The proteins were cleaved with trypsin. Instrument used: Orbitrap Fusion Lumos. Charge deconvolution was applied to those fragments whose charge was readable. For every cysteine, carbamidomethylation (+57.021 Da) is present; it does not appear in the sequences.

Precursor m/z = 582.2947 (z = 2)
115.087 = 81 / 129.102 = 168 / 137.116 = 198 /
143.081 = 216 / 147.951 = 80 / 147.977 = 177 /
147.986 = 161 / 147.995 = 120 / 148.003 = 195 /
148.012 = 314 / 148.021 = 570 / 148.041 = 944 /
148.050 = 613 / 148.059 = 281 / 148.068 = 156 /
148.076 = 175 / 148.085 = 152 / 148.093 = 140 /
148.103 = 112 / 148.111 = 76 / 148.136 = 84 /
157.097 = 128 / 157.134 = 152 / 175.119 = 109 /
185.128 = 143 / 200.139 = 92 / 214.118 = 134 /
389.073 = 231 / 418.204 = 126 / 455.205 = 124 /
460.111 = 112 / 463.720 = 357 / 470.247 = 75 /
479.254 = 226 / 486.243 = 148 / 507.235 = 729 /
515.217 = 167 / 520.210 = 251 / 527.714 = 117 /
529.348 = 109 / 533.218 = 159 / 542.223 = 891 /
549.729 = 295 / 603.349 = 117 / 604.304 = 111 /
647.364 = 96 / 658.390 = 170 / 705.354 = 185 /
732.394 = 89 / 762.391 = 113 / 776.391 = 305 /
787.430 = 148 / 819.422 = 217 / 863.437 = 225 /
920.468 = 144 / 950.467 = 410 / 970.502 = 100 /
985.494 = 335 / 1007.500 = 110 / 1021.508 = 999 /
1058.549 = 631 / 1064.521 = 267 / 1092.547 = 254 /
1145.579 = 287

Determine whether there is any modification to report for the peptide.
Yes, it has a heavy SILAC label on K9 and a heavy SILAC label on R10.

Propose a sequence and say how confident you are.
AAASTDYYK[+8.0142]R[+10.0083]
Estimated confidence: confident

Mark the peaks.
y8 1021.51, y7 950.47, y9 1092.55, y6 863.44, b2 143.08, y1 185.13, b3 214.12, y5 762.39, y4 647.36, a2 115.09

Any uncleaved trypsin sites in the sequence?
The peptide contains none.